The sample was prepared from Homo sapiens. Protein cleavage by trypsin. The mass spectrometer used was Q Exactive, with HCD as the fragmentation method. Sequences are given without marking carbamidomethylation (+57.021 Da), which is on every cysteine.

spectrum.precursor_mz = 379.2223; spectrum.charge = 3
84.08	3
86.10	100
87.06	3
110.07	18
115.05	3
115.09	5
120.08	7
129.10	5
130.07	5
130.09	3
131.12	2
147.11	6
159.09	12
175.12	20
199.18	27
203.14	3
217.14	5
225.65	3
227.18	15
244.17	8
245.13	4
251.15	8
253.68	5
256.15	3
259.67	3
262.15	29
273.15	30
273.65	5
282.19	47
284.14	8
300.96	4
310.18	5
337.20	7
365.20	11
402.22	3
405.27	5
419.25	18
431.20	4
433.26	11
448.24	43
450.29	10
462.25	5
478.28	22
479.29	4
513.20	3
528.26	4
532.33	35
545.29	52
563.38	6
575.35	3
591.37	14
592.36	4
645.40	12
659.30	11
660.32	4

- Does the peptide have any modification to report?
  None.

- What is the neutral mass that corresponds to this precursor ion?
  The calculation (m/z − 1.00728) × 3 returns 1134.645 Da.

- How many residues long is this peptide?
  It has 10 residues.

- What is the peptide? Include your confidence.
  GGLHLLPWSR
Conf.: 0.99

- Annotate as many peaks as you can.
  - 86.10: Imm-L/I
- 87.06: a2
- 110.07: Imm-H
- 115.05: b2
- 159.09: Imm-W
- 175.12: y1
- 199.18: internal LL-CO
- 227.18: internal LL
- 245.13: y2-NH3
- 251.15: internal LH
- 256.15: internal PW-CO
- 262.15: y2
- 273.15: y4++
- 284.14: internal PW
- 337.20: a4
- 365.20: b4
- 431.20: y3-NH3
- 448.24: y3
- 450.29: a5
- 478.28: b5
- 528.26: y4-NH3
- 545.29: y4
- 563.38: a6
- 591.37: b6

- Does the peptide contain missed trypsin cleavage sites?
  Missed sites: 0.

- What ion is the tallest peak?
  Identity of m/z 86.10: Imm-L/I - the immonium ion of leucine or isoleucine.

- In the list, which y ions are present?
  y1, y2, y3 and y4.